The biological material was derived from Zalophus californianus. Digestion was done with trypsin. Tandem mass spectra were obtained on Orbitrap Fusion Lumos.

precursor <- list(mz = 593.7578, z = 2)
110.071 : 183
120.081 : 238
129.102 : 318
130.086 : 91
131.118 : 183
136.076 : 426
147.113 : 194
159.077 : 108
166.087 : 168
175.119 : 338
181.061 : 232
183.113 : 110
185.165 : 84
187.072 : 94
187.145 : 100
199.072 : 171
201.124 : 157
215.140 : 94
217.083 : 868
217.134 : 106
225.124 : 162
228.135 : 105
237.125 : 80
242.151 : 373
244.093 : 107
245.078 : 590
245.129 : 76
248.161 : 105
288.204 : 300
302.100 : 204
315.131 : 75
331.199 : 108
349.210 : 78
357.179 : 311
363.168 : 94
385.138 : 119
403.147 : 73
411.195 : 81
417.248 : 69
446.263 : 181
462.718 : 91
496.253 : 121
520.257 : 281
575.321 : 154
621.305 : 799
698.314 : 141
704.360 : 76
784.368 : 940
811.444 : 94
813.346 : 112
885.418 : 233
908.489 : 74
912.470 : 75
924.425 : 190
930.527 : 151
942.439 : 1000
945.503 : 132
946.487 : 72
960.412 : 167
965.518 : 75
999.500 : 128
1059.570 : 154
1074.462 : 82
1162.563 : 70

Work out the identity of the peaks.
175.119 -> y_1; 288.204 -> y_2; 417.248 -> y_3; 520.257 -> y_4; 621.305 -> y_5; 784.368 -> y_6; 885.418 -> y_7; 942.439 -> y_8; 245.078 -> b_2; 302.100 -> b_3; 403.147 -> b_4; 924.425 -> y_8-H2O; 462.718 -> y_8-H2O^2; 385.138 -> b_4-H2O; 217.083 -> a_2; 159.077 -> internal GT; 187.072 -> internal EG; 136.076 -> Imm-Y

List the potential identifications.
DEGTYTCELR 99%

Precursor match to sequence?
The error is +3.2 ppm relative to the theoretical m/z of 593.7559.

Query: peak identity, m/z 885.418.
m/z 885.418 is y_7: the last 7 residues (TYTCELR), charge 1+.

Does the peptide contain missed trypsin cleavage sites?
No missed sites.